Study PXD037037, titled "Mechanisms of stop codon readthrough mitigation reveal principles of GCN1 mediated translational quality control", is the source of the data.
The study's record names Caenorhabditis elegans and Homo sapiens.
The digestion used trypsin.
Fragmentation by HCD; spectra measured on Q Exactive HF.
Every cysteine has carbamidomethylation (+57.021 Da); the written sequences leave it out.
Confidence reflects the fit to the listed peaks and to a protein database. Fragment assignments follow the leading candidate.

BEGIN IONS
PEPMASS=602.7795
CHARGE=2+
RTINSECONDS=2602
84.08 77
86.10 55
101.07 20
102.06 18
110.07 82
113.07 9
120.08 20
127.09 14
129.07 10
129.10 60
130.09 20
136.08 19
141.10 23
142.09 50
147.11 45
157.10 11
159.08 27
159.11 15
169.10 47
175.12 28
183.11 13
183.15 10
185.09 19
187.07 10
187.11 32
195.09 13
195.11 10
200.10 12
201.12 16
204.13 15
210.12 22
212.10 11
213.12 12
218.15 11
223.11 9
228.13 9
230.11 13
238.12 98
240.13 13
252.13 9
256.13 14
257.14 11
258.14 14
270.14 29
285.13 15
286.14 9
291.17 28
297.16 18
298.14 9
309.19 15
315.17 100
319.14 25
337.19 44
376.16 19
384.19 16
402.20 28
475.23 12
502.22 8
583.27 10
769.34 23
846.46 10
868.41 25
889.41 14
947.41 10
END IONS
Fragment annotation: nothing assigned
Assignment: no confident match